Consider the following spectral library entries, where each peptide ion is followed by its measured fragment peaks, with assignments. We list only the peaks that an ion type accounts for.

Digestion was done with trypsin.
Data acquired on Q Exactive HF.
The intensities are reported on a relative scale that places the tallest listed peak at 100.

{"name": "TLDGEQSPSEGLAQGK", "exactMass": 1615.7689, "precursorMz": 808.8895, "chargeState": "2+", "peaks": [[129.10,45,"y1-H2O"],[130.09,5,"y1-NH3"],[147.11,11,"y1"],[159.08,8,"internal GE-CO"],[173.06,8,"internal DG"],[185.09,6,"internal SP"],[186.12,6,"y2-H2O"],[187.07,17,"internal GE"],[187.11,6,"y2-NH3"],[187.14,100,"a2"],[204.13,26,"y2"],[215.14,26,"b2"],[216.10,6,"internal QS"],[229.12,8,"internal LD"],[274.10,6,"internal SEG"],[284.09,7,"internal DGE-H2O"],[302.10,19,"internal DGE"],[312.16,5,"b3-H2O"],[314.18,8,"y3-H2O"],[315.17,15,"y3-NH3"],[330.17,12,"b3"],[332.19,18,"y3"],[371.16,7,"internal PSEG"],[387.19,6,"b4"],[403.23,38,"y4"],[430.16,7,"internal DGEQ"],[484.24,7,"internal PSEGL"],[498.22,9,"b5-H2O"],[516.23,6,"b5"],[516.32,8,"y5"],[555.28,7,"internal PSEGLA"],[573.33,22,"y6"],[702.38,6,"y7"],[868.45,6,"y9-H2O"],[869.44,7,"y9-NH3"],[886.46,56,"y9"],[973.50,29,"y10"],[1084.52,12,"y11-NH3"]]}
Conf.: very high